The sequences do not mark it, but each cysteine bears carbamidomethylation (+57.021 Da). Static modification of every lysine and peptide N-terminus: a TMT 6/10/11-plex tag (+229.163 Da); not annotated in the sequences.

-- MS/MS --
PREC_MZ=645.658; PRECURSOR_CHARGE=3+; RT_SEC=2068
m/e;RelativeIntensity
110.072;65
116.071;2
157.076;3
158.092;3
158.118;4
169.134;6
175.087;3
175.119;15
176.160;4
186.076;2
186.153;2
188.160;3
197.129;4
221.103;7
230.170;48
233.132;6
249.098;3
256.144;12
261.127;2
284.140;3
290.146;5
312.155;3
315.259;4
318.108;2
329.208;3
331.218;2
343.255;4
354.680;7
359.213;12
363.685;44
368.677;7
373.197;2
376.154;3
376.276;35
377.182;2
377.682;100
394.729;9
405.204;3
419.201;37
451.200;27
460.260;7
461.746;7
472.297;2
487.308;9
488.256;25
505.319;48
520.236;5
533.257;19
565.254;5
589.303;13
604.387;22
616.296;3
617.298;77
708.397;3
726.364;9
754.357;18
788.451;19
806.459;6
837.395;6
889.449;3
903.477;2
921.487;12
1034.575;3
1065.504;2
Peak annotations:
376.276: y1
505.319: y2
604.387: y3
806.459: y4
921.487: y5
1034.575: y6
359.213: b1
488.256: b2
617.298: b3
754.357: b4
377.682: b4^2+
451.200: b5^2+
565.254: b7^2+
487.308: y2-18
788.451: y4-18
394.729: y4-18^2+
903.477: y5-18
368.677: b4-18^2+
837.395: b5-64
1065.504: b7-64
331.218: a1
460.260: a2
589.303: a3
726.364: a4
233.132: int M[Oxidation]I-28
261.127: int M[Oxidation]I
318.108: int DW[Oxidation]
376.154: int M[Oxidation]ID
110.072: immonium H
230.170: tag ion
ID: EEEHM[Oxidation]IDW[Oxidation]VEK (90%)
Chemical formula: C79[13C]8H133N17[15N]2O28S
Share of listed intensity explained: 72%
Cleavages seen: 10 of 10
Protein match: ATP synthase peripheral stalk subunit b, mitochondrial (Atp5pb, Q9CQQ7)
Protein's organism: Mus musculus

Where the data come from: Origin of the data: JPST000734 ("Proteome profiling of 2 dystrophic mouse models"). In terms of species, the sample is from Mus musculus. For digestion, trypsin was used. The mass spectrometer used was Q Exactive, with HCD as the fragmentation method.